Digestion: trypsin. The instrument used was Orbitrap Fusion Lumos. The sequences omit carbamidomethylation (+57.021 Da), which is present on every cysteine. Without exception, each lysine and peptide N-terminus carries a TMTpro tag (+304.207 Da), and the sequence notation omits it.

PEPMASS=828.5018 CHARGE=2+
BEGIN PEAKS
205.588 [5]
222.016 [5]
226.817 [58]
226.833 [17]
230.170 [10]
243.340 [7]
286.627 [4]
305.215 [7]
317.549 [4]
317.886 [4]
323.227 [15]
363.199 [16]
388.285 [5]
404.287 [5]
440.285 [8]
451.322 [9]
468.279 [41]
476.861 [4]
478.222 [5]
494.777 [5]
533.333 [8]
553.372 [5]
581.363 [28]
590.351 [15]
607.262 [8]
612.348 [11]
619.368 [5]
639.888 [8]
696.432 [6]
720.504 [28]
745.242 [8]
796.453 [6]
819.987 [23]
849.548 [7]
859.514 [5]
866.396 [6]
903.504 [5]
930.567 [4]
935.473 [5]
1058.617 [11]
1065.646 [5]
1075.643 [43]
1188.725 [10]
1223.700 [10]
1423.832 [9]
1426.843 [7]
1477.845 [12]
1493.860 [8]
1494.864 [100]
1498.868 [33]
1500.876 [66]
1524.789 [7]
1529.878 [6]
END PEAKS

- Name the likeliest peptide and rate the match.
  YIPEELRK (0.95)

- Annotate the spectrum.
  cleaved tag = 305.22, a1 = 440.29, y1 = 451.32, b1 = 468.28, a2 = 553.37, b2 = 581.36, y3 = 720.50, prec-NH3++ = 819.99, y4 = 849.55, y6-NH3 = 1058.62, y6 = 1075.64, y7 = 1188.73

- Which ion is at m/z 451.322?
  Identity of m/z 451.322: y1 - the last residue (K), charge 1+.

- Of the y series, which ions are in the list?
  y1, y3, y4, y6 and y7.